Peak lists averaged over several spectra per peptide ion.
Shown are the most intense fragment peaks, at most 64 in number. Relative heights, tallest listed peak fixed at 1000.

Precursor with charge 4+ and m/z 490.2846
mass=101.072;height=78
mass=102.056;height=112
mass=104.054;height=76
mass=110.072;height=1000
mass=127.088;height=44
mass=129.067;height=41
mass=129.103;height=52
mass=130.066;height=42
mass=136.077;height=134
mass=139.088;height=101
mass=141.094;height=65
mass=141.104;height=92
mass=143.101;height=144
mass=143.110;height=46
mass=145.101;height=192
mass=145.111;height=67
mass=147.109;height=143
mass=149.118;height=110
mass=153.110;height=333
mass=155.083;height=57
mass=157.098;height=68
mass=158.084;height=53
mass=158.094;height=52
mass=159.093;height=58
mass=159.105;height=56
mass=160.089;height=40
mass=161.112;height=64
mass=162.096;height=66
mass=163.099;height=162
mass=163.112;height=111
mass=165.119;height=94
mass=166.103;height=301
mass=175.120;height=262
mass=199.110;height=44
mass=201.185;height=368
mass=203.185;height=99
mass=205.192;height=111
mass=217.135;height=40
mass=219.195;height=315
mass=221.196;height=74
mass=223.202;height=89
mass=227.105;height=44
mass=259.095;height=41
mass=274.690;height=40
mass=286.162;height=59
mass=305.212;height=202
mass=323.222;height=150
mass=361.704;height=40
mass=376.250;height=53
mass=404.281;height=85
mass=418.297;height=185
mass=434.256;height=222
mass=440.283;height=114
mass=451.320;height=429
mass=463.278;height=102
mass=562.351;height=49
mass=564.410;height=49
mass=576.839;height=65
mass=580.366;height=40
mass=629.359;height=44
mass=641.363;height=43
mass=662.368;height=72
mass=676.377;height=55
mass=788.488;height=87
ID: (+304.21)-IIEQHINEPEK(+304.21) (0.99)
Chemical formula: C73[13C]14H144N22[15N]2O26; Bonds covered: 7 of 10; Taxon: Escherichia coli
Identified fragments: Q immonium at 101.072, E immonium at 102.056, H immonium at 110.072, whole tag at 305.212, b1 at 418.297, y1 at 451.320, b5²⁺ at 463.278, y2-H2O at 562.351, b7²⁺ at 576.839, y2 at 580.366, b8²⁺ at 641.363, b4 at 788.488

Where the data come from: The material is from Escherichia coli. Fragmentation mode: HCD.